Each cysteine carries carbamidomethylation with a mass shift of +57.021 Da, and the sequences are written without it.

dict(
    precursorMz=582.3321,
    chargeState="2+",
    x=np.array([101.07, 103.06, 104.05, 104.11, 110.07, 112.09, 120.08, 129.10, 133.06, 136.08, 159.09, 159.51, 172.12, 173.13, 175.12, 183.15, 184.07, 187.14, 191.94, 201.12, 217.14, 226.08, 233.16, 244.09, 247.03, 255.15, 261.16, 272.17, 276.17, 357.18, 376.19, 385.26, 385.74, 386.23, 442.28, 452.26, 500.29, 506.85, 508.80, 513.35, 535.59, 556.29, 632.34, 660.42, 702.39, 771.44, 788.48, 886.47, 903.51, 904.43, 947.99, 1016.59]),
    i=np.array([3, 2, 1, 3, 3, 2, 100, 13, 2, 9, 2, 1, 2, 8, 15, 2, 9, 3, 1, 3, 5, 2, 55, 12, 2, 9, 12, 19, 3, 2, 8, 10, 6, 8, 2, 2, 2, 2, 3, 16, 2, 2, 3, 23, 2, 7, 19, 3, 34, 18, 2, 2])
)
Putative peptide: FLDQFKLPR
Match probability: 0.99
Molecular formula: C56H86N14O13 | Monoisotopic mass: 1162.6499 Da | Mass error: -0.2 ppm | Intensity explained: 77% | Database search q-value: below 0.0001
Annotated peaks: 175.12 is y1, 272.17 is y2, 385.26 is y3, 513.35 is y4, 660.42 is y5, 788.48 is y6, 903.51 is y7, 452.26 is y7(2+), 1016.59 is y8, 508.80 is y8(2+), 261.16 is b2, 376.19 is b3, 255.15 is y2-NH3, 771.44 is y6-NH3, 386.23 is y6-NH3(2+), 886.47 is y7-NH3, 500.29 is y8-NH3(2+), 233.16 is a2, 244.09 is DQ internal, 276.17 is FK internal, 357.18 is LDQ internal, 101.07 is Q immonium, 112.09 is R-NH3 immonium, 120.08 is F immonium

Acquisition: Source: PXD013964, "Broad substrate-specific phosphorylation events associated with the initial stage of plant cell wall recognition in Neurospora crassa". This sample is of Neurospora crassa origin. Experimental condition: strain: FGSC 2489; genotype: wild type; medium: Vogel's salts, pre-grown on 2% sucrose; treatment: D-xylose; dose: 2 mM; time: 2 minute. Protease: trypsin. Mass spectrometer: Q Exactive.